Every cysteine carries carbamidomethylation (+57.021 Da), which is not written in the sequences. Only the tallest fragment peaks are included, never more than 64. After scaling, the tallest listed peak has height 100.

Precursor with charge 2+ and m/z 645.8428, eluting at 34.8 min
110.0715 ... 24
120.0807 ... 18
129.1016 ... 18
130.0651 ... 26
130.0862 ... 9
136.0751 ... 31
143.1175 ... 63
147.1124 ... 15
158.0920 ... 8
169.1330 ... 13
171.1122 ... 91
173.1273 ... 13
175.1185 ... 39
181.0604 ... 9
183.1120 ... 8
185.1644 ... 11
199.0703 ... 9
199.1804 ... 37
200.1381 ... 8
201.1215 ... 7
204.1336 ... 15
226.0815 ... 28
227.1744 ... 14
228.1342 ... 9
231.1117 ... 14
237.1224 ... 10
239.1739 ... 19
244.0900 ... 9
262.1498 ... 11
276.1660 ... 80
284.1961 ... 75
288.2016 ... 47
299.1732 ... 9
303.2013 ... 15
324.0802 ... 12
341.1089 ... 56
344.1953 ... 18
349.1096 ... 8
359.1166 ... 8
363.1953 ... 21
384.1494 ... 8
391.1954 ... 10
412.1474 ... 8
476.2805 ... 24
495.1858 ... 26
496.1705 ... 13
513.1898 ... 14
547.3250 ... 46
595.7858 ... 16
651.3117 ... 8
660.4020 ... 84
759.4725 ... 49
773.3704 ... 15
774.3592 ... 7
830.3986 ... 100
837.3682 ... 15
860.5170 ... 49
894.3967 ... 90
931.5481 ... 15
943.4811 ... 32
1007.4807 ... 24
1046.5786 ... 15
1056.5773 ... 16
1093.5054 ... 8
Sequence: AVLLGGEM(+15.99)IDTR
Confidence: confident, 98%
Modified residues: oxidation on M8
Formula: C54H95N15O19S
Monoisotopic mass: 1289.6649 Da
Precursor mass error: +4.7 ppm
Bonds covered: 8 of 11
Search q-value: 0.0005
Precursor neutral mass: 1289.671 Da
Interpreted peaks:
110.0715 ... 24 = unassigned
120.0807 ... 18 = unassigned
129.1016 ... 18 = unassigned
130.0651 ... 26 = unassigned
130.0862 ... 9 = unassigned
136.0751 ... 31 = unassigned
143.1175 ... 63 = a2
147.1124 ... 15 = unassigned
158.0920 ... 8 = y1-NH3
169.1330 ... 13 = unassigned
171.1122 ... 91 = b2
173.1273 ... 13 = unassigned
175.1185 ... 39 = y1
181.0604 ... 9 = unassigned
183.1120 ... 8 = unassigned
185.1644 ... 11 = unassigned
199.0703 ... 9 = unassigned
199.1804 ... 37 = unassigned
200.1381 ... 8 = unassigned
201.1215 ... 7 = unassigned
204.1336 ... 15 = unassigned
226.0815 ... 28 = unassigned
227.1744 ... 14 = unassigned
228.1342 ... 9 = internal LGG
231.1117 ... 14 = unassigned
237.1224 ... 10 = unassigned
239.1739 ... 19 = unassigned
244.0900 ... 9 = unassigned
262.1498 ... 11 = unassigned
276.1660 ... 80 = y2
284.1961 ... 75 = b3
288.2016 ... 47 = unassigned
299.1732 ... 9 = unassigned
303.2013 ... 15 = unassigned
324.0802 ... 12 = unassigned
341.1089 ... 56 = unassigned
344.1953 ... 18 = unassigned
349.1096 ... 8 = unassigned
359.1166 ... 8 = unassigned
363.1953 ... 21 = unassigned
384.1494 ... 8 = unassigned
391.1954 ... 10 = y3
412.1474 ... 8 = unassigned
476.2805 ... 24 = unassigned
495.1858 ... 26 = unassigned
496.1705 ... 13 = unassigned
513.1898 ... 14 = unassigned
547.3250 ... 46 = unassigned
595.7858 ... 16 = unassigned
651.3117 ... 8 = y5
660.4020 ... 84 = unassigned
759.4725 ... 49 = unassigned
773.3704 ... 15 = unassigned
774.3592 ... 7 = unassigned
830.3986 ... 100 = y8-CH4SO
837.3682 ... 15 = y7
860.5170 ... 49 = unassigned
894.3967 ... 90 = y8
931.5481 ... 15 = unassigned
943.4811 ... 32 = y9-CH4SO
1007.4807 ... 24 = y9
1046.5786 ... 15 = unassigned
1056.5773 ... 16 = unassigned
1093.5054 ... 8 = unassigned
Likely also present: ENDATVIAITSR (2+), giving b2 (244.0900), y2 (262.1498), b3 (359.1166), y3 (363.1953), y4 (476.2805), y6 (660.4020), y7 (759.4725), y8 (860.5170), y10 (1046.5786)

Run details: The protein sample was treated with trypsin for digestion. How were the spectra acquired? On Q Exactive, using HCD.